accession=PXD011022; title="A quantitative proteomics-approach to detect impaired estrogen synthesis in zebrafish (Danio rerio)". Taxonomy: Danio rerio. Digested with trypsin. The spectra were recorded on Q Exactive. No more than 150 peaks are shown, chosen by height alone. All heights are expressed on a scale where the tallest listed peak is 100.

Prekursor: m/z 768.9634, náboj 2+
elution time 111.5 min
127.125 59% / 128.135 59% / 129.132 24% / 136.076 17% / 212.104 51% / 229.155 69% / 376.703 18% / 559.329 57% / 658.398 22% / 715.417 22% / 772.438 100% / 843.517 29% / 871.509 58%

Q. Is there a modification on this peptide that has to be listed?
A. Yes, it carries a TMT 6/10/11-plex tag on the N-terminus.

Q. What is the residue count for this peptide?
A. It has 13 residues.

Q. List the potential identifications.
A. [+229.1629]-ITDVGGVPNLIPL
Certainty: 0.99

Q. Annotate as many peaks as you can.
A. 127.125 reporter, 128.135 reporter, 129.132 reporter, 212.104 internal PN, 229.155 y2, 559.329 b3, 658.398 b4, 715.417 b5, 772.438 b6, 843.517 a7, 871.509 b7

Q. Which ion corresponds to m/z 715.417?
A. The ion observed at m/z 715.417 is b5. It represents the first 5 residues (ITDVG), charge 1+.

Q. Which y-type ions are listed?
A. y2.